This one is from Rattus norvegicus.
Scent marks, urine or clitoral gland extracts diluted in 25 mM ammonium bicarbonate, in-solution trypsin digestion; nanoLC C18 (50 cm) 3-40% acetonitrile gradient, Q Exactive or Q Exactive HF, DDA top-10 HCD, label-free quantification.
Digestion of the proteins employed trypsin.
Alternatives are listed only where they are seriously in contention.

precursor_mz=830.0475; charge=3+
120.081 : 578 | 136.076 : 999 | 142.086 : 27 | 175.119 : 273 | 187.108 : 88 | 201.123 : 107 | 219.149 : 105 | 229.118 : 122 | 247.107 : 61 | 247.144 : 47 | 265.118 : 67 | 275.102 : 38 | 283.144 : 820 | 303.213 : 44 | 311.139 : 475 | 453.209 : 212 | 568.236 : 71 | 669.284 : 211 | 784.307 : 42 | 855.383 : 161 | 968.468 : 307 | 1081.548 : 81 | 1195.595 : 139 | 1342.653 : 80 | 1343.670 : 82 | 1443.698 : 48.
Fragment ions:
- y1, 175.119
- y3, 453.209
- y4, 568.236
- y5, 669.284
- y6, 855.383
- y7, 968.468
- y8, 1081.548
- y9, 1195.595
- y10, 1342.653
- y11, 1443.698
- b2, 311.139
- a2, 283.144
- VE-CO internal, 201.123
- FV-CO internal, 219.149
- VE internal, 229.118
- FV internal, 247.144
- F immonium, 120.081
- Y immonium, 136.076
Putative peptide: YFVEYDGGNTFNILK[+58.0055]TDYDR [0.75]
Measured neutral mass: 2487.121 Da